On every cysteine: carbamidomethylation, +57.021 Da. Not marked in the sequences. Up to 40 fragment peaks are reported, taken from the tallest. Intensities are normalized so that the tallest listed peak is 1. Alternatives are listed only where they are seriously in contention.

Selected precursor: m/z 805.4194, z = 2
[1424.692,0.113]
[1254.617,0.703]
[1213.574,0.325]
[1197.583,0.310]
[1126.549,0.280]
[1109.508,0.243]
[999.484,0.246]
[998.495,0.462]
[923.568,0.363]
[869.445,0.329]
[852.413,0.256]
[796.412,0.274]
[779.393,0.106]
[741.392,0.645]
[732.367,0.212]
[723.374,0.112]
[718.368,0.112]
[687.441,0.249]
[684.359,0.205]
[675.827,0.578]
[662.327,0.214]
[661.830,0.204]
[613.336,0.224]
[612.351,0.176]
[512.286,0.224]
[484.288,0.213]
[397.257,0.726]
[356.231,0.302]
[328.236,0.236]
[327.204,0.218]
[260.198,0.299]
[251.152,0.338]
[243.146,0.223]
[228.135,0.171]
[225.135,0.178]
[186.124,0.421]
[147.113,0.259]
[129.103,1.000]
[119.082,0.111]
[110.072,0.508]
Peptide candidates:
* GKGLGAQEQGATDHIK (0.99)
Modifications: none; Elemental formula: C67H112N22O24; Calculated mass: 1608.8220 Da; Matched intensity: 81%; Protein match: PIN2/TERF1-interacting telomerase inhibitor 1 (PINX1, Q96BK5); Position in protein: 42-57; Taxon: Homo sapiens; Measured neutral mass: 1608.824 Da
Peak identities:
ion	m/z
Imm-H	110.072
y1-H2O	129.103
y1	147.113
b2	186.124
b3-H2O	225.135
internal GLG	228.135
b3	243.146
internal HI	251.152
y2	260.198
a4	328.236
b4	356.231
y3	397.257
b6	484.288
y4	512.286
b7	612.351
y5	613.336
b14++	675.827
b8-H2O	723.374
b15++	732.367
b8	741.392
precursor-H2O++	796.412
b9-NH3	852.413
b9	869.445
y9	998.495
y10	1126.549
y11	1197.583
b13	1213.574
y12	1254.617

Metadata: The sample under study is from Homo sapiens. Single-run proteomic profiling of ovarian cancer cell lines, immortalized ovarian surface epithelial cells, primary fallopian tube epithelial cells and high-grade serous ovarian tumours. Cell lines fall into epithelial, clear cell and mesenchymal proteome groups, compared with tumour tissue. Experimental condition: material: cell line; strain: PEO1. Digestion was done with trypsin. The spectra were recorded with HCD fragmentation.